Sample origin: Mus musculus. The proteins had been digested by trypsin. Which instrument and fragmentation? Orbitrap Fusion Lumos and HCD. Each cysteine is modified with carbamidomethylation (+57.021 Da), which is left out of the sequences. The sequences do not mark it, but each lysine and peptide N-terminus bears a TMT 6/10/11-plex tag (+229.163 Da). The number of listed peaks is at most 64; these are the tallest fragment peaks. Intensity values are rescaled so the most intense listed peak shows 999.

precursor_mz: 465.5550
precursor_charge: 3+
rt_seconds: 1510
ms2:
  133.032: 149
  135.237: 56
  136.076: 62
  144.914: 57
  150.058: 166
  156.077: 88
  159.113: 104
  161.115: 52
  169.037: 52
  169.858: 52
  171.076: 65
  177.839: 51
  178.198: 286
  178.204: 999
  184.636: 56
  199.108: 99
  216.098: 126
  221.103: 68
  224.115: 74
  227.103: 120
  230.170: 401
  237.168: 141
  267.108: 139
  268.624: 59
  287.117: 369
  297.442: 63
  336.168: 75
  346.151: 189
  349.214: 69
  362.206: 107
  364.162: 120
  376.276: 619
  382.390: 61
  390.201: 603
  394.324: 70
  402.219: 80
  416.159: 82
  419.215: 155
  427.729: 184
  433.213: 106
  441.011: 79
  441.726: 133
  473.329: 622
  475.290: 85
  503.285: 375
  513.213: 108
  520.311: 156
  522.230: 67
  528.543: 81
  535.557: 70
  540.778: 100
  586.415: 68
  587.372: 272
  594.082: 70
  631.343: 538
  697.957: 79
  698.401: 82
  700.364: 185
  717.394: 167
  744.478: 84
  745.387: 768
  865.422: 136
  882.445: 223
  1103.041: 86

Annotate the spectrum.
b4+	745.387
b1+	390.201
b3+	631.343
cleaved tag	230.170
b2+	503.285
y2+	287.117
b5+	882.445
internal-HPE-H2O	346.151
a4+	717.394
y1+	150.058
b5-NH3+	865.422
b5++	441.726
internal-HPE	364.162
y4+	513.213
a1+	362.206
b5-NH3++	433.213
a2+	475.290
y3+	416.159

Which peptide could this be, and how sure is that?
CLQNHPEHM
Posterior probability: 99%

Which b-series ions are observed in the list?
b1, b2, b3, b4 and b5.

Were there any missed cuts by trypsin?
It has none.